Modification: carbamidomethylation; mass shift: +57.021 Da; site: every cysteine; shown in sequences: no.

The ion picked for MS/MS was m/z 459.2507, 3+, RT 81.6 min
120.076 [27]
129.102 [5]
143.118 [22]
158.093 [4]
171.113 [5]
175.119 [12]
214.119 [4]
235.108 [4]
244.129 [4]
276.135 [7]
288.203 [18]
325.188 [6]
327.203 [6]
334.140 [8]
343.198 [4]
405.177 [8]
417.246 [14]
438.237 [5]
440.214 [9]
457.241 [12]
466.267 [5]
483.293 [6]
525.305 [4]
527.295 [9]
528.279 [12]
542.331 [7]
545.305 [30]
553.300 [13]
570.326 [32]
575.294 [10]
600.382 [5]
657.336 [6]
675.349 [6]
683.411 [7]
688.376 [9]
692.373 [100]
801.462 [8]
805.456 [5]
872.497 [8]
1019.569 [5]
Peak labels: y1-H2O = 129.10, a2 = 143.12, b2 = 171.11, y4 = 438.24, b6 = 575.29, b7 = 688.38, b8 = 801.46, y8 = 872.50, y9 = 1019.57
Possible peptides:
* GIADFAIIHYAGK (prob. 0.99)
Modifications: none
Monoisotopic mass: 1374.7296 Da
Intensity explained: 16%
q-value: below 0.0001
Protein match: Myosin motor domain-containing protein (g.35009, A0A1B6F7J6)
Residues: 104-116
Neutral mass: 1374.730 Da
Order not shown by the fragments: G1-I2, A3-D4, Y10-K13
Likely interfering peptide: DKVNLIFQELR, 3+, precursor 458.93. Ions: y1 = 175.12, b2 = 244.13, y2 = 288.20, b3 = 343.20, y3 = 417.25, b4 = 457.24, y4 = 545.31, b5 = 570.33, b6 = 683.41, y5 = 692.37, y6 = 805.46

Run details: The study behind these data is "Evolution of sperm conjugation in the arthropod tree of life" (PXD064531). Experimental condition: organism: Cuerna striata; material: spermatostyles (pooled from several males); extract: SDS-PAGE gel slice, in-gel tryptic digest; fraction: gel slice 2. The proteins had been digested by trypsin. Acquisition was done on Orbitrap Fusion Lumos.